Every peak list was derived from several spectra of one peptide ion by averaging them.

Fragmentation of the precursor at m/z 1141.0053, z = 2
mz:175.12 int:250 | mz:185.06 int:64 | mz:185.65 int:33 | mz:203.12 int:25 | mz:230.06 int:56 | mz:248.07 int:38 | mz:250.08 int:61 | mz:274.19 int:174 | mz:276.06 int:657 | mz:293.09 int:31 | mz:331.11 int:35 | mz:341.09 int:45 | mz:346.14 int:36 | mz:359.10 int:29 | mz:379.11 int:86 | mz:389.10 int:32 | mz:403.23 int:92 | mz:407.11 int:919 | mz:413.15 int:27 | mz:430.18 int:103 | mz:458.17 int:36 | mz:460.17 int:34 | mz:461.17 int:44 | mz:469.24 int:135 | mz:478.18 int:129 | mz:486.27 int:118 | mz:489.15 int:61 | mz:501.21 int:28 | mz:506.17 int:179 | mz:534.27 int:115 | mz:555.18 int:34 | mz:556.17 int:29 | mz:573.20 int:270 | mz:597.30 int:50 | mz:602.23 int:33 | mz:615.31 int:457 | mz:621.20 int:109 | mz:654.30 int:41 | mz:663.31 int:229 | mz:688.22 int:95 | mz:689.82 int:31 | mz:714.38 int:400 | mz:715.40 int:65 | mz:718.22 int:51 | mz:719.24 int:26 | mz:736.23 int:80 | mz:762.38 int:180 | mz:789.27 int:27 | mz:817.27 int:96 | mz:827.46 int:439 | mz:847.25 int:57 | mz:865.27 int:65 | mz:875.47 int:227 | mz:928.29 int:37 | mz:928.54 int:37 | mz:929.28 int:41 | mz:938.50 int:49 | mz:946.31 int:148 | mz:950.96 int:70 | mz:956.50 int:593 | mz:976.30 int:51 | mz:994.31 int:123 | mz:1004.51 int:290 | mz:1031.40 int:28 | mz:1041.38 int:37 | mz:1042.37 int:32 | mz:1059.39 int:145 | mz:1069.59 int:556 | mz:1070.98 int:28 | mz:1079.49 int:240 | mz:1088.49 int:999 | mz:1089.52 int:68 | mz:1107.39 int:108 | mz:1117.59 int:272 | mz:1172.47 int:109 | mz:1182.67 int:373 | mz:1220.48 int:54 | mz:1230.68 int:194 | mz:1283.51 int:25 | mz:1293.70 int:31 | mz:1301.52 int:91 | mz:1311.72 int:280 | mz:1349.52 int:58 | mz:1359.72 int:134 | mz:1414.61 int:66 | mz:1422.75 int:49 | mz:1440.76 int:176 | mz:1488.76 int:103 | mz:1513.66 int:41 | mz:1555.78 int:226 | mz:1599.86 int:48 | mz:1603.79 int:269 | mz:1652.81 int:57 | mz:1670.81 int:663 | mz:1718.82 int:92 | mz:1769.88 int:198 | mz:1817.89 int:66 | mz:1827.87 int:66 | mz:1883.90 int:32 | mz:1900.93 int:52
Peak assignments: 175.12 -> y1 | 274.19 -> y2 | 403.23 -> y3 | 534.27 -> y4 | 663.31 -> y5 | 762.38 -> y6 | 875.47 -> y7 | 1004.51 -> y8 | 1117.59 -> y9 | 1230.68 -> y10 | 276.06 -> b2 | 407.11 -> b3 | 506.17 -> b4 | 621.20 -> b5 | 736.23 -> b6 | 865.27 -> b7 | 389.10 -> b3-H2O | 718.22 -> b6-H2O | 248.07 -> a2 | 379.11 -> a3 | 478.18 -> a4 | 346.14 -> internal-DMV | 461.17 -> internal-DMVD
Sequence: [+57.0215]-CDMVDDEE[+57.0215]LLELVEMEVR
Chance of being right: 0.50
Runners-up: [+57.0215]-CDMVDDE[+57.0215]ELLELVEMEVR (prob. 0.35)
The doubt is over which residue is modified.

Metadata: The specimen is from Escherichia coli. Fragmentation | HCD.